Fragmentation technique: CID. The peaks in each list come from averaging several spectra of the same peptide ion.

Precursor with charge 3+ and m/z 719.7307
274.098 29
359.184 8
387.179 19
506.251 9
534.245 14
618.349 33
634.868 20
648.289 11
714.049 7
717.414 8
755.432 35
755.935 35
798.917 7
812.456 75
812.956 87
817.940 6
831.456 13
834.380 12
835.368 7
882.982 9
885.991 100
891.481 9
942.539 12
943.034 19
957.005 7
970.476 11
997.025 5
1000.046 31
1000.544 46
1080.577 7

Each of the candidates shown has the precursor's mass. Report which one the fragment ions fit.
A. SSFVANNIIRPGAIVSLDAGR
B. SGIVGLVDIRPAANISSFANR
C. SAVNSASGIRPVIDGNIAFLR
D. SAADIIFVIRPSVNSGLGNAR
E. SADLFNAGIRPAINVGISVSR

E, that is, SADLFNAGIRPAINVGISVSR. Looking at matched b and y ions, we get 2 for A, 0 for B, 1 for C, 1 for D and 14 for E.

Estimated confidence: 99%
Identified fragments: 274.098 = b3; 359.184 = a4; 387.179 = b4; 506.251 = a5; 534.245 = b5; 618.349 = y6; 634.868 = y12^2+; 648.289 = b6; 714.049 = p-NH3^3+; 717.414 = y7; 755.432 = y15^2+; 755.935 = y15^2+ iso1; 798.917 = b16^2+; 812.456 = y16^2+; 812.956 = y16^2+ iso1; 831.456 = y8; 885.991 = y17^2+; 942.539 = y18^2+; 943.034 = y18^2+ iso1; 1000.046 = y19^2+; 1000.544 = y19^2+ iso1